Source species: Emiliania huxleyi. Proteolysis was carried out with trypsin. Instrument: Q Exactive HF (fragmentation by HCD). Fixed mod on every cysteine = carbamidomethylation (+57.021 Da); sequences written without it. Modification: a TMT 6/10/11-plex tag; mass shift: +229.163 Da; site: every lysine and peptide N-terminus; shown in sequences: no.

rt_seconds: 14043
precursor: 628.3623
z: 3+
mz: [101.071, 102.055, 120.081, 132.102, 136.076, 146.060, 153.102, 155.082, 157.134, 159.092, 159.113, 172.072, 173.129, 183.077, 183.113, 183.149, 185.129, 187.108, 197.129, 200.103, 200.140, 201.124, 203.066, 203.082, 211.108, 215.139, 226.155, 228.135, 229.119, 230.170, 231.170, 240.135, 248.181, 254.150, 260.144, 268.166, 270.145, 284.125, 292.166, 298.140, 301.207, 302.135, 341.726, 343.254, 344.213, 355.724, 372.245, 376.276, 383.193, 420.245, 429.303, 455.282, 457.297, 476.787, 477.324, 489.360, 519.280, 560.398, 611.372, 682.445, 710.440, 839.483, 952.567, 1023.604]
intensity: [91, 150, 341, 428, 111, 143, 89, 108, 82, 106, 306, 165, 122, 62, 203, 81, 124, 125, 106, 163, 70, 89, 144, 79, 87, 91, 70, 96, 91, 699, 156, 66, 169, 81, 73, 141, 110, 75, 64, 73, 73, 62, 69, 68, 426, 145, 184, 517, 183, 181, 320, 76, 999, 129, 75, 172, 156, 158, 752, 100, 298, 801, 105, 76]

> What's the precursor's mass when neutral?
Take the m/z, subtract 1.00728, multiply what remains by 3, and you get 1882.065 Da.

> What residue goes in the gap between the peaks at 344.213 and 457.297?
The separation is 113.084, consistent with leucine or isoleucine (L/I) at residue mass 113.084.

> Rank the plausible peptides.
NIPGVELAQVDSLSVL
Probability correct: 0.99

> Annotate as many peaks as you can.
132.102	y1
231.170	y2
344.213	b1
457.297	b2
611.372	b4
710.440	b5
839.483	b6
952.567	b7
1023.604	b8
429.303	a2
682.445	a5
254.150	int. PGV
268.166	int. IPG
284.125	int. VDS-H2O
302.135	int. VDS
383.193	int. PGVE
101.071	Imm-Q
102.055	Imm-E
230.170	intact tag